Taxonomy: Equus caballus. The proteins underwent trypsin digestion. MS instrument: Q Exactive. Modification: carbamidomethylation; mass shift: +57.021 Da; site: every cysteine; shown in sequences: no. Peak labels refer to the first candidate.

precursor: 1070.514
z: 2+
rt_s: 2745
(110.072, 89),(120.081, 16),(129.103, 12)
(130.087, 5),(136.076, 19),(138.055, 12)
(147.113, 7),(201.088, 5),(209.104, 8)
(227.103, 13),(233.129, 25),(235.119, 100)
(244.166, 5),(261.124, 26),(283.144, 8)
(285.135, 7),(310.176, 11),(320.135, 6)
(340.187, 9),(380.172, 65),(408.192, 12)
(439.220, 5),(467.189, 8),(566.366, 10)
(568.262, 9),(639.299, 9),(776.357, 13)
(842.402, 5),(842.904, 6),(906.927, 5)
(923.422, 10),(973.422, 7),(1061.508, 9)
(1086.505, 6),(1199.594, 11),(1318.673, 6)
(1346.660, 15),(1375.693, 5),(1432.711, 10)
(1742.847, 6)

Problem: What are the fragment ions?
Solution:
147.113,y1
310.176,y2
439.220,y3
568.262,y4
639.299,y5
776.357,y6
923.422,y7
1375.693,y11
1432.711,y12
1742.847,y14
235.119,b2
129.103,y1-H2O
130.087,y1-NH3
380.172,b3-H2O
973.422,b8-H2O
1086.505,b9-H2O
1199.594,b10-H2O
1346.660,b11-H2O
842.402,b14-H2O++
906.927,b15-H2O++
1061.508,precursor-H2O++
201.088,int. AE
209.104,int. HA
227.103,int. PE
233.129,int. PY-CO
261.124,int. PY
285.135,int. FH
340.187,int. PEL
408.192,int. PYF
467.189,int. HAEE
110.072,imm. H
120.081,imm. F
136.076,imm. Y
842.904,b14-H2O++ 13C

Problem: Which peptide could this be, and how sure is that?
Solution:
#1 HPYFYGPELLFHAEEYK: high, 99%

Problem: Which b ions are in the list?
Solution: b2.